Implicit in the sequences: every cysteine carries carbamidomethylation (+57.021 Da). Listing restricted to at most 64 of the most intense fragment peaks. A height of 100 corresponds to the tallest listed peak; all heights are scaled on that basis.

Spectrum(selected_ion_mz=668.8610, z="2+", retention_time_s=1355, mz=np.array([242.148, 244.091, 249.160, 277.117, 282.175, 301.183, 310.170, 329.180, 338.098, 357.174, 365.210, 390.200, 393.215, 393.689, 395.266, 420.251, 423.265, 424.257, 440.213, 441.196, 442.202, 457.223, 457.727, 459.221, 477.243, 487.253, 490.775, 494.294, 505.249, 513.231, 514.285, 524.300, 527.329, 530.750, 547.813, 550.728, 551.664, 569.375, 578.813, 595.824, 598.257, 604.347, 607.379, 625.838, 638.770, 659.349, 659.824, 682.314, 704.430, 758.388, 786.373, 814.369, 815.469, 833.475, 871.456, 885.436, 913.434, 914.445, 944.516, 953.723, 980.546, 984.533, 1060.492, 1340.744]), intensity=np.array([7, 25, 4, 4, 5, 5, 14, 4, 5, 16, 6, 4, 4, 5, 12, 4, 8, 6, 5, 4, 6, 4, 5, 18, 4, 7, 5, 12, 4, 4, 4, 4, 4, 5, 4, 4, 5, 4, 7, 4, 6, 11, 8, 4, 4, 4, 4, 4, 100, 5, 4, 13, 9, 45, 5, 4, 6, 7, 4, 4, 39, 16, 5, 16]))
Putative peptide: ENIFEPLALYK (secure, 99%)
Mods: none; Formula: C64H97N13O18; Bonds covered: 9 of 10; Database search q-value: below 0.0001; Neutral mass: 1335.707 Da; Stretches of unproven order: Y10-K11
Assigned peaks:
- 244.091: b2
- 277.117: int FE
- 310.170: y2
- 329.180: a3
- 357.174: b3
- 390.200: int IFE
- 395.266: int PLAL
- 423.265: y3
- 487.253: int IFEP
- 490.775: y8++
- 494.294: y4
- 595.824: y10-NH3++
- 604.347: y10++
- 607.379: y5
- 704.430: y6
- 815.469: y7-H2O
- 833.475: y7
- 914.445: b8
- 980.546: y8

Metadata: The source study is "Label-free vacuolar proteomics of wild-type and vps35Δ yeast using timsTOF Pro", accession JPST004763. Species of origin: Saccharomyces cerevisiae. Recorded for this sample: strain: BY4741; material: isolated vacuoles; genotype: vps35 deletion; time: stationary phase. Protease used: trypsin. Recorded on timsTOF Pro.